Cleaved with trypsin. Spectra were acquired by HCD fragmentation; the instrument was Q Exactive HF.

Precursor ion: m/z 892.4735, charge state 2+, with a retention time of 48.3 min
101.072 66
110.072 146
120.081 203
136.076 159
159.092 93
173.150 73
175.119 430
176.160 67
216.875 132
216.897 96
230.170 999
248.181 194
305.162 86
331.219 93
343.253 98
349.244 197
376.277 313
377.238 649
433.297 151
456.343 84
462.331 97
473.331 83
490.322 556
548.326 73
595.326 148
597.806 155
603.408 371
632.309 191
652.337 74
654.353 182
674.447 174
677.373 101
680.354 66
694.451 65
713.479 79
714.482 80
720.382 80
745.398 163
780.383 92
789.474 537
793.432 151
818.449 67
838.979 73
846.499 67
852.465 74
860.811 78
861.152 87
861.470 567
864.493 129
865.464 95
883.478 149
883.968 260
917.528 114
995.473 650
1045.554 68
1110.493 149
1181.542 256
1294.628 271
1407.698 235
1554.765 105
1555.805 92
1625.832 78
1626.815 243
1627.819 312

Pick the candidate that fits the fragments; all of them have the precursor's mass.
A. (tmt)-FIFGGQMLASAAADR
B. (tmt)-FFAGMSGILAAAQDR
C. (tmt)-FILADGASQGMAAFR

C, sequence (tmt)-FILADGASQGMAAFR. Looking at matched b and y ions, we get 5 for A, 3 for B and 14 for C.

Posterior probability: 0.99
Explained peaks:
ion	m/z
y1	175.119
y7	780.383
y10	995.473
y11	1110.493
y12	1181.542
y13	1294.628
y14	1407.698
b1	377.238
b2	490.322
b3	603.408
b4	674.447
b5	789.474
b6	846.499
b7	917.528
y2-NH3	305.162
a1	349.244
a2	462.331
parent-H2O^2+	883.478
parent-NH3^2+	883.968
imm(Q)	101.072
imm(F)	120.081
whole tag	230.170